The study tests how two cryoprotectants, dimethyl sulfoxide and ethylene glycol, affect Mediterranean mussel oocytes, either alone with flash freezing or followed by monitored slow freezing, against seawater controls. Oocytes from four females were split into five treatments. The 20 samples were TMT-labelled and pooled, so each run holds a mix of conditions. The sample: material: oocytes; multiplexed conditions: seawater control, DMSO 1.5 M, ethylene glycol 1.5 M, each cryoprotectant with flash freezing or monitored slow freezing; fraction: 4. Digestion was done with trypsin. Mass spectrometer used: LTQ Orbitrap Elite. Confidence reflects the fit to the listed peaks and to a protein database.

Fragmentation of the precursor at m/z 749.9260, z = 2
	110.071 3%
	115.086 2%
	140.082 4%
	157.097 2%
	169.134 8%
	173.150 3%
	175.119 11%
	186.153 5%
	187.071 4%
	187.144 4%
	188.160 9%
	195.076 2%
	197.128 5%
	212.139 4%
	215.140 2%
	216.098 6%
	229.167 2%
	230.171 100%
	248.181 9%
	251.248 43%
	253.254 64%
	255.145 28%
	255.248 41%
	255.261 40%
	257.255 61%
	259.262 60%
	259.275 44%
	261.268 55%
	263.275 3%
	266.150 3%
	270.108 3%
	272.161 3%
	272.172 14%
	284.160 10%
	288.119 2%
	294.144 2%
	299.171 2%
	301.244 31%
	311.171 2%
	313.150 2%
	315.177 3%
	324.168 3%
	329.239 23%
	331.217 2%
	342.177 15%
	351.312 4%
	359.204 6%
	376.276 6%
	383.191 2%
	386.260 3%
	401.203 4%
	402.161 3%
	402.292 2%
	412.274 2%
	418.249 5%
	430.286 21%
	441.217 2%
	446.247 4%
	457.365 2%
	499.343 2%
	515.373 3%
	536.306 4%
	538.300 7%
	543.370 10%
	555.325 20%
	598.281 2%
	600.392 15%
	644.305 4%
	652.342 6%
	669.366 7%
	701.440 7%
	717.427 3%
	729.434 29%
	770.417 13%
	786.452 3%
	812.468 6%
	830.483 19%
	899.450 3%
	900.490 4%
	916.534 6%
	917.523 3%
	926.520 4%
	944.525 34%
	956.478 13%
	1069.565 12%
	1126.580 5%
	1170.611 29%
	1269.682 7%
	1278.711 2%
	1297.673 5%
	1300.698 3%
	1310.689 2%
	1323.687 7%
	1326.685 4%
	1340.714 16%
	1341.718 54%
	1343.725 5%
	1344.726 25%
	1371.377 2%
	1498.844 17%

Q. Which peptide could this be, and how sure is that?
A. (tmt)-VTLGETNPVSPR, 99%

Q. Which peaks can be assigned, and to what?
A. 175.119 (y1); 230.171 (cleaved tag); 255.145 (y2-17); 266.150 (internal PVS-18); 270.108 (internal GET-18); 272.161 (internal TLG); 272.172 (y2); 284.160 (internal PVS); 288.119 (internal GET); 301.244 (a1); 311.171 (internal NPV); 313.150 (internal TNP); 329.239 (b1); 342.177 (y3-17); 359.204 (y3); 401.203 (internal TLGE); 402.161 (internal GETN); 402.292 (a2); 412.274 (b2-18); 430.286 (b2); 515.373 (a3); 538.300 (y5-17); 543.370 (b3); 555.325 (y5); 600.392 (b4); 652.342 (y6-17); 669.366 (y6); 701.440 (a5); 729.434 (b5); 770.417 (y7); 812.468 (b6-18); 830.483 (b6); 899.450 (y8); 916.534 (a7); 926.520 (b7-18); 944.525 (b7); 956.478 (y9); 1069.565 (y10); 1170.611 (y11); 1498.844 (prec)

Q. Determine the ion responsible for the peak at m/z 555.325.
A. Ion y5 is the peak at m/z 555.325: the last 5 residues (PVSPR), charge 1+.

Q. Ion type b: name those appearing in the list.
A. b1, b2, b3, b4, b5, b6 and b7.

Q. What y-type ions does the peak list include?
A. y1, y2, y3, y5, y6, y7, y8, y9, y10 and y11.